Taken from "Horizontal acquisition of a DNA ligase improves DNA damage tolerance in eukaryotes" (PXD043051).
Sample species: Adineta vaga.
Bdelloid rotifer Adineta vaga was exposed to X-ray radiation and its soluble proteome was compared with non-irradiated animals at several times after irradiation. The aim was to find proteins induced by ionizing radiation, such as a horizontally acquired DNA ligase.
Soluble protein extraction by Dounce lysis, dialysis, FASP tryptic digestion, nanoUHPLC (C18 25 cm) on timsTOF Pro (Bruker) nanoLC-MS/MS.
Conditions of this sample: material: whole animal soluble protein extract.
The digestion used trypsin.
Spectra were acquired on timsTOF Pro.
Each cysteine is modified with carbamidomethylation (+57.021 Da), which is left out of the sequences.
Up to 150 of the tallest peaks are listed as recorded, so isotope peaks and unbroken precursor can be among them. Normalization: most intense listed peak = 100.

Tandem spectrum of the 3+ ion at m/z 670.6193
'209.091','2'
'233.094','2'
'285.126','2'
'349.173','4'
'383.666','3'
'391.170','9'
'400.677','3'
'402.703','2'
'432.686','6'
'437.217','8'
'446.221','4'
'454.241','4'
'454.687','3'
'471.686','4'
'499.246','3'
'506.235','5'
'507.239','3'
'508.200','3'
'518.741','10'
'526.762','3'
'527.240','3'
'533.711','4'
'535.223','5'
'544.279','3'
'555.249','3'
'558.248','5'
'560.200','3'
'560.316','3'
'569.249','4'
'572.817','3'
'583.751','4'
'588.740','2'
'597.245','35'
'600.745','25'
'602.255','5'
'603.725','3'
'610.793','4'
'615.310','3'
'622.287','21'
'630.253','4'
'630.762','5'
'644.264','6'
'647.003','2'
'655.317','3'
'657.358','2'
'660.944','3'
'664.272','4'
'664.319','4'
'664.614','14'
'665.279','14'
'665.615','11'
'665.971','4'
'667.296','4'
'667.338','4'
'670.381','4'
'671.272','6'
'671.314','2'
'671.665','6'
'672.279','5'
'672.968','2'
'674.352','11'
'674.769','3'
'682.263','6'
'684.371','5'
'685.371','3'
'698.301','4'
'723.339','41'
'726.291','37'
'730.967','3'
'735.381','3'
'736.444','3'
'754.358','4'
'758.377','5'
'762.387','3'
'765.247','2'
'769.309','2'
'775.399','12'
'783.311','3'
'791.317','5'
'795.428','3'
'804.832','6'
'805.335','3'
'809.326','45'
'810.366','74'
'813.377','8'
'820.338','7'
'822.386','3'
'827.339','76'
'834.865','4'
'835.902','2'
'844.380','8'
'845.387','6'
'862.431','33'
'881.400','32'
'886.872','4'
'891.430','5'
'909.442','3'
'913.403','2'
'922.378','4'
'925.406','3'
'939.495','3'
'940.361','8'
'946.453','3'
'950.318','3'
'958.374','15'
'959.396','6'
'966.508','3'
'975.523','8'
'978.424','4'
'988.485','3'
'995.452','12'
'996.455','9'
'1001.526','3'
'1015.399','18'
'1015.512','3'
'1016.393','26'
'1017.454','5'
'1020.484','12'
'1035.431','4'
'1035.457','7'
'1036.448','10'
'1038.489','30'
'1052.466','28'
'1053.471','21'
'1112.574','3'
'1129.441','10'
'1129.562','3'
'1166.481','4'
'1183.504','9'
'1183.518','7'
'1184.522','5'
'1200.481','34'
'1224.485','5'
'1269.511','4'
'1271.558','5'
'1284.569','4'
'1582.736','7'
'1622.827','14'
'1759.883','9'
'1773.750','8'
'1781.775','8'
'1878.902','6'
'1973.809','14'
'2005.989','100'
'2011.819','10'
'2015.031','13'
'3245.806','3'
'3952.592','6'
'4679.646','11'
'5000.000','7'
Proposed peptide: HLDACETMGNASTICSDK, 0.99
Molecular formula: C78H128N24O32S3
Error: +3.6 ppm
Intensity explained: 46%
Bonds covered: 11 of 17
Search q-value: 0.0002
Residues whose order the peaks leave open: H1-A4, I14-C15, S16-K18
Interpreted peaks: 827.339 (b7), 810.366 (y7), 809.326 (b7-H2O), 723.339 (y6), 726.291 (b6), 597.245 (b5), 1200.481 (b11), 881.400 (y8), 1052.466 (y10), 600.745 (b11 2+), 622.287 (y5), 1053.471 (y10 13C), 1015.399 (b9), 958.374 (b8), 664.614 (parent-H2O 3+), 995.452 (y9), 1129.441 (b10), 996.455 (y9 13C), 1183.504 (y11), 437.217 (b4), 940.361 (b8-H2O), 432.686 (y8-NH3 2+), 644.264 (b12 2+), 978.424 (y9-NH3), 1166.481 (y11-NH3), 569.249 (a5), 349.173 (y3), 1035.431 (y10-NH3), 1269.511 (b12-H2O), 1284.569 (y12), 698.301 (y13-H2O 2+), 583.751 (y11-NH3 2+), 508.200 (b9 2+), 233.094 (internal TM)